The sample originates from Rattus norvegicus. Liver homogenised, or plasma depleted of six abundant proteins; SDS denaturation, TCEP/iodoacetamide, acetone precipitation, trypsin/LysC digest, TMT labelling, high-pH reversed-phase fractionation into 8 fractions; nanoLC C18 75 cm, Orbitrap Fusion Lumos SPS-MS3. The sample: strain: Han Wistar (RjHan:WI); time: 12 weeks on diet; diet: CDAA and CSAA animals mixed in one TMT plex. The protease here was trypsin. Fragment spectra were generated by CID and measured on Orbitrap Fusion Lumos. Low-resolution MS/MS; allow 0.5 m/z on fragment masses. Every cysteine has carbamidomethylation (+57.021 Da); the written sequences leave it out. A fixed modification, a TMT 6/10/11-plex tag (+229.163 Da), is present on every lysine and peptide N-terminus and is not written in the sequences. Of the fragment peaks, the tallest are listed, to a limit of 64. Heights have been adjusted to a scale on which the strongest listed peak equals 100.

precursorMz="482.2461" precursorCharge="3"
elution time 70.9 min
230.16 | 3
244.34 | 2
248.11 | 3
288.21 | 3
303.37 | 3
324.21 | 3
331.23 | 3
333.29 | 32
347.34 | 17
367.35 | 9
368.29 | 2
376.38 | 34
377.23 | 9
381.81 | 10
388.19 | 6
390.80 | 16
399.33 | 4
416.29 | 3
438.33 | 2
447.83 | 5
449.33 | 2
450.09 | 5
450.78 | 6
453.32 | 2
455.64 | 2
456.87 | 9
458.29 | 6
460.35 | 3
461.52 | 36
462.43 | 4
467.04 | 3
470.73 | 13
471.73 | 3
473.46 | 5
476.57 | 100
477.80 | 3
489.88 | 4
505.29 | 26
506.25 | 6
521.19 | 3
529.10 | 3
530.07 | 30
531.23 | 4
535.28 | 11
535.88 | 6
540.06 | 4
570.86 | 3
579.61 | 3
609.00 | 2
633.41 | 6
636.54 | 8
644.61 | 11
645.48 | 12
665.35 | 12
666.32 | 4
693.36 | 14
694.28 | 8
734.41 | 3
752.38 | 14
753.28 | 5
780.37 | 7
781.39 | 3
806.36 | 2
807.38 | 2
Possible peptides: {"HYYSCEK": "99%"}
Mass error: -4.0 ppm
Bond coverage: 6 of 6
Taxon: Rattus norvegicus
Stretches of unproven order: none
Fragment annotation:
376.38	y1
505.29	y2
665.35	y3
333.29	y3^2+
752.38	y4
458.29	y5^2+
367.35	b1
693.36	b3
347.34	b3^2+
780.37	b4
390.80	b4^2+
470.73	b5^2+
535.28	b6^2+
381.81	b4-H2O^2+
476.57	p-H2O^3+
368.29	b1 M+1
377.23	y1 M+1
506.25	y2 M+1
666.32	y3 M+1
694.28	b3 M+1
753.28	y4 M+1
781.39	b4 M+1